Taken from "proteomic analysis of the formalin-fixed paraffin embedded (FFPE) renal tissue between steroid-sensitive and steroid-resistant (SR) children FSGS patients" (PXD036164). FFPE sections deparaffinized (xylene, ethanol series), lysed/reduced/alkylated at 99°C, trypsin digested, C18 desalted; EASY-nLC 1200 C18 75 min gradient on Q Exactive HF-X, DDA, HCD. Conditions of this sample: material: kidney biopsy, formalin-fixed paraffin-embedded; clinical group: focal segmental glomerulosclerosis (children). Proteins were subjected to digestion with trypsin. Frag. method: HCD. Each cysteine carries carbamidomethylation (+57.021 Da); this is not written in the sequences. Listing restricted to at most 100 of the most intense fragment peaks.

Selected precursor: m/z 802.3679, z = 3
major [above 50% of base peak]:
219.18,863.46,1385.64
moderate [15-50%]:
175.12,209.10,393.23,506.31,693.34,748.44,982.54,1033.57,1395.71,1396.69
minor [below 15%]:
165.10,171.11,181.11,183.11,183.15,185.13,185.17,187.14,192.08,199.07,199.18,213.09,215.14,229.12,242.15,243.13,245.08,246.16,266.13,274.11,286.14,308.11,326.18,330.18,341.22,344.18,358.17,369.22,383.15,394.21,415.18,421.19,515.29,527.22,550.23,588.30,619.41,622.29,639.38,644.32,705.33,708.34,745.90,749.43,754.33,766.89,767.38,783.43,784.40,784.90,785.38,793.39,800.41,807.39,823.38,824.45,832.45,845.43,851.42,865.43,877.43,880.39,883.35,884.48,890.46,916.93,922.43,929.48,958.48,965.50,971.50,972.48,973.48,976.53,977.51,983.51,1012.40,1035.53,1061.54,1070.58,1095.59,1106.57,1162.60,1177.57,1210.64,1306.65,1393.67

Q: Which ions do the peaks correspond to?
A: y1 +R 175.12 | y2 +A 246.16 | y3 +F 393.23 | y4 +I 506.31 | y6 +EL 748.44 | y7 +D 863.46 | y8 +L 976.53 | y9 +G 1033.57 | y10 +E 1162.60 | y12 +GS 1306.65 | y13 +S 1393.67 | b2 +FC 308.11 | b3 +L 421.19 | b4 +E 550.23 | GLD internal 286.14 | EGLD internal 415.18

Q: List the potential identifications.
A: FCLEGM[+15.9949]EESGSEGLDELIFAR
Estimated probability: 99%

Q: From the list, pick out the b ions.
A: b2, b3 and b4.